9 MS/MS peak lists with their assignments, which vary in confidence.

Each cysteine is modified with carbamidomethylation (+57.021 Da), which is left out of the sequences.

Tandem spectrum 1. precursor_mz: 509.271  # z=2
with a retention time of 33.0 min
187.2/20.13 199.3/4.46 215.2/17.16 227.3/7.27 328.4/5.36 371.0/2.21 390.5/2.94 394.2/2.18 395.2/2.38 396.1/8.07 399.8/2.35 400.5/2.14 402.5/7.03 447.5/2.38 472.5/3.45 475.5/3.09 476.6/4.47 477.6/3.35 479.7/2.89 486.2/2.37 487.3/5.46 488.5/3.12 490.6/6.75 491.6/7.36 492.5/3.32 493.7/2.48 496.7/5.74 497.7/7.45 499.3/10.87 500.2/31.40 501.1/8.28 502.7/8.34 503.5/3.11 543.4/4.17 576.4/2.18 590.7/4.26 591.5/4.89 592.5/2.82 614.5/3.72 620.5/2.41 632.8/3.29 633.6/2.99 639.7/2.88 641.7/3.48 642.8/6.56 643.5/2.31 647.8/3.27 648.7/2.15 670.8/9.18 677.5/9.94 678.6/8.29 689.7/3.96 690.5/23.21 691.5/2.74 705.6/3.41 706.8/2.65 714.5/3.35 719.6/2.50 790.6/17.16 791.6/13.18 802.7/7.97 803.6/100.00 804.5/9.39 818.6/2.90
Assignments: none made
Match: unassigned

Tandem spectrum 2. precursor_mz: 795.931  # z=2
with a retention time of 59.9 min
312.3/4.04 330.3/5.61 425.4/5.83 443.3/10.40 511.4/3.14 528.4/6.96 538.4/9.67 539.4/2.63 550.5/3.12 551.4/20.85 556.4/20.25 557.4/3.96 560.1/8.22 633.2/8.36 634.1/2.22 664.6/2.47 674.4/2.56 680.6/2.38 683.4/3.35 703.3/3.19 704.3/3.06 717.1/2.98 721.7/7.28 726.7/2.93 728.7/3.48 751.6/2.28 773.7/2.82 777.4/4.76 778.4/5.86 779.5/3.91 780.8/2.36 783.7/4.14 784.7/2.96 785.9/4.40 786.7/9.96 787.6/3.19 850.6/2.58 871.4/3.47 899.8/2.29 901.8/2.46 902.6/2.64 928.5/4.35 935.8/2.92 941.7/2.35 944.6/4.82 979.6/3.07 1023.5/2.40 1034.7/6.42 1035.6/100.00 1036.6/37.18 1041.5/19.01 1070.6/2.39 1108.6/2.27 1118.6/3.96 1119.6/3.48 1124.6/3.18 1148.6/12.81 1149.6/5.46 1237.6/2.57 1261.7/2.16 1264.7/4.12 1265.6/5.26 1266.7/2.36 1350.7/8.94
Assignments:
1035.6	y9
1148.6	y10 +L
1261.7	y11 +L
330.3	b3 +LSE
443.3	b4 +L
556.4	b5 +L
312.3	b3-18
425.4	b4-18
538.4	b5-18
528.4	a5
786.7	p-18(2+)
557.4	b5 M+1
1036.6	y9 M+1
1149.6	y10 M+1
Match: LSELLPEEVEAEVK[+6.0201]
How sure: moderate, 65%

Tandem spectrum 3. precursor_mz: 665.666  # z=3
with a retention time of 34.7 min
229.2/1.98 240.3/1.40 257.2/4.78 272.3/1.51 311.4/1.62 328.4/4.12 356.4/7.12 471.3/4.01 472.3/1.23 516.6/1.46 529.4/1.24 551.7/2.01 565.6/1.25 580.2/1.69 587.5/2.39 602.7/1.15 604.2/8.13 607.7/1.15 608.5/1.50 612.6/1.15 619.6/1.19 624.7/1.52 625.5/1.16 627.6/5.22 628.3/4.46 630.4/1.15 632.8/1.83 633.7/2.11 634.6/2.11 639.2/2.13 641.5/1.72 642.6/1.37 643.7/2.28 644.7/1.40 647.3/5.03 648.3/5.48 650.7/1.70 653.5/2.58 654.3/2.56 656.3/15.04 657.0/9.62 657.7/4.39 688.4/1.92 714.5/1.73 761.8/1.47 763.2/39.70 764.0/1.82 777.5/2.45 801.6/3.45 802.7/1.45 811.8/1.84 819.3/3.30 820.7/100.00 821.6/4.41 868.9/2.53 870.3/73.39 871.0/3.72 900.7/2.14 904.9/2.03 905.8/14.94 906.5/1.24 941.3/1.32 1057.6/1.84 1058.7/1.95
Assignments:
657.0	y12(2+)
763.2	y14(2+) +PD
820.7	y15(2+) +D
870.3	y16(2+) +V
905.8	y17(2+) +A
257.2	b4
356.4	b5 +V
471.3	b6 +D
647.3	b14(2+)
604.2	b13(2+) or y17(3+)
472.3	b6 M+1
Match: GGAAVDPDSGLEHSAHVLEK[+6.0201]
How sure: high, 90%
Elemental formula: C78[13C]6H133N25O31 | Calculated monoisotopic mass: 1993.9801 Da | Organism: Homo sapiens

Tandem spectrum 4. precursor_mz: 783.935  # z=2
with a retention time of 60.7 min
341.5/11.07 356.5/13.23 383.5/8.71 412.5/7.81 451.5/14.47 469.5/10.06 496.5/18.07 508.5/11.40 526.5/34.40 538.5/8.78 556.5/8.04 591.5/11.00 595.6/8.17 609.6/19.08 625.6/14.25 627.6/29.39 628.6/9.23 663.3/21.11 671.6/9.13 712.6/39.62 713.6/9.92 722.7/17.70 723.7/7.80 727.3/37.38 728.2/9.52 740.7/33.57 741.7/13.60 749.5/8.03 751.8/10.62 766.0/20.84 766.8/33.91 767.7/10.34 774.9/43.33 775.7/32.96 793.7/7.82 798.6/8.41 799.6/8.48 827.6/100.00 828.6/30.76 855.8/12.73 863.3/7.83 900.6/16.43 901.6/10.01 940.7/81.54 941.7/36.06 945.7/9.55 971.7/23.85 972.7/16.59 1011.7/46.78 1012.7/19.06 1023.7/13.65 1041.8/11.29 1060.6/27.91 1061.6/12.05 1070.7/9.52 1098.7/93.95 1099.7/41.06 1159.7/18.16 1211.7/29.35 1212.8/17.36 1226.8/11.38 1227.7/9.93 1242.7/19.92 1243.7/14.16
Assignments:
341.5	y3 +TSK[+6.0201]
412.5	y4 +A
526.5	y5 +N
625.6	y6 +V
712.6	y7 +S
827.6	y8 +D
940.7	y9 +I
1011.7	y10 +A
1098.7	y11 +S
1211.7	y12 +L
663.3	y13(2+) +L
356.5	b3 +ELL
469.5	b4 +L
556.5	b5 +S
627.6	b6 +A
740.7	b7 +I
855.8	b8 +D
1041.8	b10 +SV
1226.8	b12 +NA
508.5	y5-18
451.5	b4-18
538.5	b5-18
609.6	b6-18
722.7	b7-18
1023.7	b10-18
774.9	p-18(2+)
628.6	b6 M+1
713.6	y7 M+1
723.7	b7-18 M+1
741.7	b7 M+1
828.6	y8 M+1
941.7	y9 M+1
1012.7	y10 M+1
1099.7	y11 M+1
1212.8	y12 M+1
1227.7	b12 M+1
Match: ELLLSAIDSVNATSK[+6.0201]
How sure: very high, 99%
Elemental formula: C61[13C]6H117N17O25 | Calculated monoisotopic mass: 1565.8608 Da | Organism: Homo sapiens

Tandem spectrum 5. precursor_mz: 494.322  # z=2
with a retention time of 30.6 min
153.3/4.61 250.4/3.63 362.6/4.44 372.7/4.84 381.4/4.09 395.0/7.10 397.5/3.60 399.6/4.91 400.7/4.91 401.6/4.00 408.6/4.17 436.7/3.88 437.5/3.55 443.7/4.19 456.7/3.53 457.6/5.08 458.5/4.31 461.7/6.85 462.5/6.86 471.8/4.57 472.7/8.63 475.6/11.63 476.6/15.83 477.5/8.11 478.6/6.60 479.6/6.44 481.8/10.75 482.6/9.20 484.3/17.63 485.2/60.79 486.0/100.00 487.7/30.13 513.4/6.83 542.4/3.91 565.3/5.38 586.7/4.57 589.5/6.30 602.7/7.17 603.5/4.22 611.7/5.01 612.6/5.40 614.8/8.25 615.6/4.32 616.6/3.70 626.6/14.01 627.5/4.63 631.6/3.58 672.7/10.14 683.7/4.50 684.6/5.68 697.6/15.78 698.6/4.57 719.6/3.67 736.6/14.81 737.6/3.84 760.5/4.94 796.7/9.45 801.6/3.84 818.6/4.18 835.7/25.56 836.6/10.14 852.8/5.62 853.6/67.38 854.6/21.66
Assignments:
153.3	y1 +K[+6.0201]
513.4	y4 +NFV
626.6	y5 +I
697.6	y6 +A
796.7	y7 +V
853.6	y8 +G
589.5	b6
736.6	b7 +F
835.7	b8 +V
381.4	y3-18
719.6	b7-17
818.6	b8-17
485.2	p-18(2+)
627.5	y5 M+1
698.6	y6 M+1
737.6	b7 M+1
854.6	y8 M+1
Match: K[+6.0201]GVAINFVK[+6.0201]
How sure: very high, 99%
Elemental formula: C34[13C]12H78N12O11 | Calculated monoisotopic mass: 986.6316 Da | Organism: Homo sapiens

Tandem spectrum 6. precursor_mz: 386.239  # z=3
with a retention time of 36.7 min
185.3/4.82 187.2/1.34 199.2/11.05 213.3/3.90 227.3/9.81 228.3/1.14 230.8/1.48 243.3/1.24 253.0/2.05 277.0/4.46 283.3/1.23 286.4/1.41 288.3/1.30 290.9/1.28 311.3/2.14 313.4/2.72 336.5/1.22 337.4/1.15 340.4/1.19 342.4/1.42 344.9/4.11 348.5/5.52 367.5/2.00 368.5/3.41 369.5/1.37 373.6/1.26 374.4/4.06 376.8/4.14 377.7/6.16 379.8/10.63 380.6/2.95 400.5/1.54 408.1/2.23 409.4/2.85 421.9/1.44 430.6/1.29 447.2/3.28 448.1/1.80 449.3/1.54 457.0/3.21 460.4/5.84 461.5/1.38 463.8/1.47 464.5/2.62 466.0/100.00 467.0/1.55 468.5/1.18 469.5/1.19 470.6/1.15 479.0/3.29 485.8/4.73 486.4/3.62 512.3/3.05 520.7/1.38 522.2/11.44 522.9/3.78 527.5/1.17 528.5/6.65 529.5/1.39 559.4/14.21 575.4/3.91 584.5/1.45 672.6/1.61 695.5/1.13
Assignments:
344.9	y6(2+)
409.4	y7(2+) +E
466.0	y8(2+) +L
522.2	y9(2+) +L
227.3	b2 +LL
199.2	a2
Match: LLLETHLPSK[+6.0201]
How sure: high, 85%
Elemental formula: C47[13C]6H91N13O15 | Calculated monoisotopic mass: 1155.6959 Da | Organism: Homo sapiens

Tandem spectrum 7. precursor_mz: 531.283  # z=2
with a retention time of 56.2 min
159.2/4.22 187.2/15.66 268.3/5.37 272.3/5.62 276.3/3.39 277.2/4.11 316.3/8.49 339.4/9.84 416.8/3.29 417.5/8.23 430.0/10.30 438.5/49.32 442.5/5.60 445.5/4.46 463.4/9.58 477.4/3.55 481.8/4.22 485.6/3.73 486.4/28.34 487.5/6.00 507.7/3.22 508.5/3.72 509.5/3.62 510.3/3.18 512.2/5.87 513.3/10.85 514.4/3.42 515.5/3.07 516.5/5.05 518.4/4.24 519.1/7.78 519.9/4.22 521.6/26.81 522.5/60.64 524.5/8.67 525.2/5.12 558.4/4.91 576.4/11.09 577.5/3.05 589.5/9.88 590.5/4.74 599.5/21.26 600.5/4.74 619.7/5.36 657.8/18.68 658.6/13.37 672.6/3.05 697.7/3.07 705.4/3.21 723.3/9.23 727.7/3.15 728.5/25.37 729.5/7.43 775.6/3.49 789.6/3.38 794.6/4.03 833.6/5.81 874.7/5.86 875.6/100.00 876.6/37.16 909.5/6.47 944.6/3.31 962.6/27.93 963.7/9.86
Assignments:
268.3	y2 +DK[+6.0201]
339.4	y3 +A
486.4	y4 +F
599.5	y5 +L
728.5	y6 +E
875.6	y7 +F
438.5	y7(2+)
962.6	y8 +S
187.2	b2 +VS
463.4	b4 +FE
576.4	b5 +L
794.6	b7 +FA
909.5	b8 +D
944.6	y8-18
316.3	b3-18
558.4	b5-18
705.4	b6-18
159.2	a2
522.5	p-18(2+)
487.5	y4 M+1
577.5	b5 M+1
600.5	y5 M+1
729.5	y6 M+1
876.6	y7 M+1
963.7	y8 M+1
Match: VSFELFADK[+6.0201]
How sure: very high, 99%
Elemental formula: C44[13C]6H74N10O15 | Calculated monoisotopic mass: 1060.5536 Da | Organism: Homo sapiens

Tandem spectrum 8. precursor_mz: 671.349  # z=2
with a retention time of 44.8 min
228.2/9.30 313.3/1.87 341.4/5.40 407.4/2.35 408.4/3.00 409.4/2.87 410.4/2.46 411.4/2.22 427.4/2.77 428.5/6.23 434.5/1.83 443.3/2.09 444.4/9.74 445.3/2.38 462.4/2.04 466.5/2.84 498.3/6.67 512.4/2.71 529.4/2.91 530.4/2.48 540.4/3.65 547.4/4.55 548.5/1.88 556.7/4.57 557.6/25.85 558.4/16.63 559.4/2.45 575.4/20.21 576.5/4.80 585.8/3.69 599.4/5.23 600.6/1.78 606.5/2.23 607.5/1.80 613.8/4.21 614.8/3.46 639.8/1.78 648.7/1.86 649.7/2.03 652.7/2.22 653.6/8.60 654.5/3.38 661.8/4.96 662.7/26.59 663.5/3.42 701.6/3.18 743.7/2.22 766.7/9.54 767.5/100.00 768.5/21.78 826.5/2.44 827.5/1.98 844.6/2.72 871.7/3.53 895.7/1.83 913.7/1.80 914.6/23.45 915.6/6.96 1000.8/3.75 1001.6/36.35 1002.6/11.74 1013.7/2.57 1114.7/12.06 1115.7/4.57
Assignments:
498.3	y4
599.4	y5 +T
767.5	y7 +PA
914.6	y8 +F
1001.6	y9 +S
1114.7	y10 +I
228.2	b2 +LN
341.4	b3 +I
428.5	b4 +S
575.4	b5 +F
743.7	b7 +PA
844.6	b8 +T
826.5	b8-18
313.3	a3
547.4	a5
662.7	p-18(2+)
576.5	b5 M+1
600.6	y5 M+1
768.5	y7 M+1
915.6	y8 M+1
1002.6	y9 M+1
1115.7	y10 M+1
Match: LNISFPATGCQK[+6.0201]
How sure: very high, 99%
Elemental formula: C52[13C]6H94N16O18S | Calculated monoisotopic mass: 1340.6854 Da | Organism: Homo sapiens

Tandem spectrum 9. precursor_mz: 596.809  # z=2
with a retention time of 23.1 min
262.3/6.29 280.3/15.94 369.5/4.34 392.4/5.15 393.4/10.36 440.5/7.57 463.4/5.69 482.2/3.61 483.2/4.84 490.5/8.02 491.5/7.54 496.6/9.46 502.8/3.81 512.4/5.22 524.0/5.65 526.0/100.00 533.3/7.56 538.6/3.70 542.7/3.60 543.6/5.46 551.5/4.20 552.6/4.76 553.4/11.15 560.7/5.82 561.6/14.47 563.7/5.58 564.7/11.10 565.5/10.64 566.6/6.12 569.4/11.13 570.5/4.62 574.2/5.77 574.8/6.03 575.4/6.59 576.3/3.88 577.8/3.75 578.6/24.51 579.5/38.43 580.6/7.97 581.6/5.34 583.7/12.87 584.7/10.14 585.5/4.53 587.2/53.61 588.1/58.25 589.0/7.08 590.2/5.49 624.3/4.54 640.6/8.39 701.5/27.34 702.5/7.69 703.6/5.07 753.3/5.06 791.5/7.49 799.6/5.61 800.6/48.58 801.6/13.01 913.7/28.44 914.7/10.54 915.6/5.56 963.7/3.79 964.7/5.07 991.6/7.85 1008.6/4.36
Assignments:
369.5	y3 +ALR[+10.0083]
440.5	y4 +A
569.4	y5 +E
640.6	y6 +A
800.6	y7 +C
913.7	y8 +L
526.0	y9(2+) +H
561.6	y10(2+) +A
280.3	b3 +AAH
393.4	b4 +L
553.4	b5 +C
1008.6	b10
551.5	y5-18
262.3	b3-18
588.1	p-18(2+)
570.5	y5 M+1
801.6	y7 M+1
914.7	y8 M+1
Match: AAHLCAEAALR[+10.0083]
How sure: very high, 99%
Elemental formula: C43[13C]6H83N13[15N]4O15S | Calculated monoisotopic mass: 1191.6058 Da | Organism: Homo sapiens

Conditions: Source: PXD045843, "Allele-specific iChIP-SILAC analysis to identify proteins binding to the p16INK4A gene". The sample originates from Homo sapiens. Sample details: strain: HCT116; material: cells; treatment: anti-FLAG immunoprecipitation (iChIP of p16INK4A locus). Digestion was done with trypsin. Fragmentation: CID; instrument: LTQ Orbitrap Velos. Expect fragment mass errors of up to 0.5 m/z.